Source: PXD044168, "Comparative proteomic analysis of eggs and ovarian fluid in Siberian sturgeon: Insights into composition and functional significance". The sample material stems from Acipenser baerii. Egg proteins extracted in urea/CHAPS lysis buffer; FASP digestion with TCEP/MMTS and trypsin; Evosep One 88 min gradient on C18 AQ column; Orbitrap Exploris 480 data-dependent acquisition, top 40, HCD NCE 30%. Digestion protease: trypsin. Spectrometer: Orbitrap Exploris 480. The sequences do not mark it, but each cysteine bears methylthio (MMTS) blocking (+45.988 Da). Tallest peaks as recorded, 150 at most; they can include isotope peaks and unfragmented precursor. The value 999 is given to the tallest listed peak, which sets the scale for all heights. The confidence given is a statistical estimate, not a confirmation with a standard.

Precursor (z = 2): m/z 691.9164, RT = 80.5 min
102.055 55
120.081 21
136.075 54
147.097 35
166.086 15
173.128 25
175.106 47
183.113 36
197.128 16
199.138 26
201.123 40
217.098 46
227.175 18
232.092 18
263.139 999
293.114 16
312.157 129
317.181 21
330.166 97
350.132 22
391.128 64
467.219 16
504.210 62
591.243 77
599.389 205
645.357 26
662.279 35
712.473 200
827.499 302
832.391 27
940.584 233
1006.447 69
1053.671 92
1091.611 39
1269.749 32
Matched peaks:
* 599.389 = y5
* 712.473 = y6
* 827.499 = y7
* 940.584 = y8
* 1053.671 = y9
* 1269.749 = y11
* 201.123 = b2
* 330.166 = b3
* 183.113 = b2-H2O
* 312.157 = b3-H2O
* 173.128 = a2
* 227.175 = int(LL)
* 102.055 = immonium E
ID: LSELLDLPTIIR
Confidence: 0.99
Elemental formula: C63H111N15O19 | Calculated monoisotopic mass: 1381.8181 Da | Error: +0.1 ppm | Matched intensity: 46% | Bond coverage: 7 of 11 | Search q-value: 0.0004 | Protein match: Alpha-L-fucosidase (FUCA1, A0AAD8CS64) | Position in protein: 303-314 | Residues the ladder does not order: P8-R12